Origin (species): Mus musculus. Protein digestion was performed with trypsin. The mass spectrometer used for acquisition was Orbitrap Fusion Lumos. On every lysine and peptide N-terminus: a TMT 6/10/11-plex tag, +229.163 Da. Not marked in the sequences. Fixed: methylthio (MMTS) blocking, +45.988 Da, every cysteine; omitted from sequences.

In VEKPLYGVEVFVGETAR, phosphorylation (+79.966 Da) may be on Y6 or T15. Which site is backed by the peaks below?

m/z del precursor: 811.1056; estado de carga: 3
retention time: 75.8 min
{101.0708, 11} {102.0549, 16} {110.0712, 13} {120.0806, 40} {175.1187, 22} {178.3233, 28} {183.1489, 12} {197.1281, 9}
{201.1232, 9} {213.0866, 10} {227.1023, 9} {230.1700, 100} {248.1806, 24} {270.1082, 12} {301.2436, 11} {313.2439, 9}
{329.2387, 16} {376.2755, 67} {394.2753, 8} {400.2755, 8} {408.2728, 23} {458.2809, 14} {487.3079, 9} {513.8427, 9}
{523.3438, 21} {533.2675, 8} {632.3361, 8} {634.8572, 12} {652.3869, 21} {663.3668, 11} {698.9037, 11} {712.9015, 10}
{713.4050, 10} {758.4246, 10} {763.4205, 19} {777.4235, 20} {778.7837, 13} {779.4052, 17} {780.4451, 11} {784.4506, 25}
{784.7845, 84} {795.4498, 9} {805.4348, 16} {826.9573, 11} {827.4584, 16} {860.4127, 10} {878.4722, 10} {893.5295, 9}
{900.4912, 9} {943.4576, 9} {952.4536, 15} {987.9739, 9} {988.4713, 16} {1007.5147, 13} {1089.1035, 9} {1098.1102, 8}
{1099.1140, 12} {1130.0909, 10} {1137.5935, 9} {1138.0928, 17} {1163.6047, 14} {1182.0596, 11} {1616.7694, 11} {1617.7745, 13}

The observation of b9²⁺ at 777.4235, y7 at 779.4052 and y11 at 1163.6047 is consistent with Y6 and inconsistent with T15. The position is Y6, as in VEKPLY(+79.97)GVEVFVGETAR.

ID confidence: confident
Assigned peaks: 175.1187: y1 +R | 533.2675: y5 | 632.3361: y6 +V | 779.4052: y7 +F | 878.4722: y8 +V | 1007.5147: y9 +E | 1163.6047: y11 +GV | 1616.7694: y14 +PLY(+79.97) | 329.2387: b1 +V | 458.2809: b2 +E | 408.2728: b3²⁺ +K | 634.8572: b6²⁺ +PLY(+79.97) | 663.3668: b7²⁺ +G | 712.9015: b8²⁺ +V | 777.4235: b9²⁺ +E | 826.9573: b10²⁺ +V | 900.4912: b11²⁺ +F | 301.2436: a1 | 805.4348: p-NH3³⁺ | 102.0549: E immonium | 120.0806: F immonium | 230.1700: tag ion | 713.4050: b8²⁺ 13C | 827.4584: b10²⁺ 13C | 1617.7745: y14 13C